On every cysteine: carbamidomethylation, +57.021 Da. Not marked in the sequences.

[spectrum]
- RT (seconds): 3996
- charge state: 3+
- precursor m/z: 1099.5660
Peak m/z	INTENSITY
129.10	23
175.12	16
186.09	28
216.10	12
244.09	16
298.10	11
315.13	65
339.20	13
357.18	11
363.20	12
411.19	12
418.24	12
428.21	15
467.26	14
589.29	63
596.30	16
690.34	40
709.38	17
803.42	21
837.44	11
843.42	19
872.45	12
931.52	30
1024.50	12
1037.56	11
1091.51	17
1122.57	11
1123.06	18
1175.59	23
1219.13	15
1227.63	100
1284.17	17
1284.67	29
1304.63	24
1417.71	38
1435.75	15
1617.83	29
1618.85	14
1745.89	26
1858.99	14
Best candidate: ANELSSQLPLGAQELQSILEQ(deam)DKLTPESTR (confidence 99%)
Modified residues: deamidation on Q21 | Formula: C140H234N38O53 | Calculated mass: 3295.6783 Da | Precursor error: -0.7 ppm | Bonds covered: 17 of 29 | Protein match: Titin (TTN, Q8WZ42) | Organism: Homo sapiens | Precursor neutral mass: 3295.676 Da
Ion assignments: 175.12 [y1], 186.09 [b2], 216.10 [int(SQ)], 244.09 [int(NE)], 298.10 [b3-17], 315.13 [b3], 339.20 [int(QLP)], 357.18 [int(NEL)], 363.20 [y3], 411.19 [b4-17], 428.21 [b4], 467.26 [int(PLGAQ)], 589.29 [y5], 596.30 [int(PLGAQE)], 690.34 [y6], 803.42 [y7], 843.42 [b8], 931.52 [y8], 1122.57 [y20^2+], 1123.06 [y20^2+ iso1], 1175.59 [y10], 1227.63 [y22^2+], 1284.17 [y23^2+], 1284.67 [y23^2+ iso1], 1304.63 [y11], 1417.71 [y12], 1617.83 [y14], 1745.89 [y15]

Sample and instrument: The specimen is from Homo sapiens. Conditions of this sample: clinical group: histologically normal; time: fetal; material: heart; extract: basic reversed-phase peptide fractionation; method: basic reversed-phase fractionation, LTQ Orbitrap Elite; fraction: 06. Protease: trypsin. The method of fragmentation was HCD.